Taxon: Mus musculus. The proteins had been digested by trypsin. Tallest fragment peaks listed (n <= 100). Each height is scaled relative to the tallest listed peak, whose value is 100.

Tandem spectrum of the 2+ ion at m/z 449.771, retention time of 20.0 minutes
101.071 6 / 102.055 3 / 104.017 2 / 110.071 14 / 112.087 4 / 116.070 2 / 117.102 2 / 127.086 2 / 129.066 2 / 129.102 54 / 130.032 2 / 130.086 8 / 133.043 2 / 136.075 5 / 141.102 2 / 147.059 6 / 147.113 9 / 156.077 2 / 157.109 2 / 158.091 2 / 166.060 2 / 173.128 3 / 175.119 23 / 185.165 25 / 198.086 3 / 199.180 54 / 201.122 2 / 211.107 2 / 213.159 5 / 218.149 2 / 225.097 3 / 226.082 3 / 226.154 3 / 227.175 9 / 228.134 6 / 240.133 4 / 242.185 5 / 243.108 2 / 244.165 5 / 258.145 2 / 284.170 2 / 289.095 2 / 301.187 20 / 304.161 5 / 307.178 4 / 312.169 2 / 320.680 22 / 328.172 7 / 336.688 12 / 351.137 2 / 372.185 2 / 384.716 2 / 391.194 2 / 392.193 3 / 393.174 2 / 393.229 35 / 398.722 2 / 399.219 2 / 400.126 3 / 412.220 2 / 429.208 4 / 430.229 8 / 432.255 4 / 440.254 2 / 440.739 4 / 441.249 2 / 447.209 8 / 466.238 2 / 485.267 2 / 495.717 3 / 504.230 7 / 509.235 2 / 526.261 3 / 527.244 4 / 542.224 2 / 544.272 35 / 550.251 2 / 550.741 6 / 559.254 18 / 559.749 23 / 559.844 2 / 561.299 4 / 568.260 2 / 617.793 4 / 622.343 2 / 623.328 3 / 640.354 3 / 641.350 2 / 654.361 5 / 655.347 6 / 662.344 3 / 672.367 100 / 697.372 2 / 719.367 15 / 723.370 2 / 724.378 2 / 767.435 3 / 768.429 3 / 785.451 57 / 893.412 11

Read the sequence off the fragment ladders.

The 2+ precursor ion, m/z 449.771, has neutral mass 897.527 Da.

y fragments, read from the C-terminus, starting with one water and one proton (19.018):
y1 147.113: +128.095 = K
y2 244.165: +97.052 = P
y3 301.187: +57.022 = G
y4 430.229: +129.042 = E
y5 544.272: +114.043 = N
y6 672.367: +128.095 = K
y7 785.451: +113.084 = L/I
The whole peptide (MH+) lies 113.08 above the last y ion, matching L/I

Sequence matched: ILKNEGPK (theoretical mass 897.528 Da). Note that the steps do not separate L from I.

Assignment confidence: 99%
Labelled peaks:
102.06,immonium E
129.10,y1-H2O
130.09,y1-NH3
147.11,y1
199.18,a2
226.15,b4-H2O++
227.18,b2
242.19,internal LK
244.17,y2
301.19,y3
328.17,y6-NH3++
336.69,y6++
372.19,internal KNE
384.72,y7-NH3++
393.23,y7++
412.22,y4-H2O
429.21,internal KNEG
430.23,y4
526.26,y5-H2O
527.24,y5-NH3
544.27,y5
654.36,y6-H2O
655.35,y6-NH3
672.37,y6
767.44,y7-H2O
768.43,y7-NH3
785.45,y7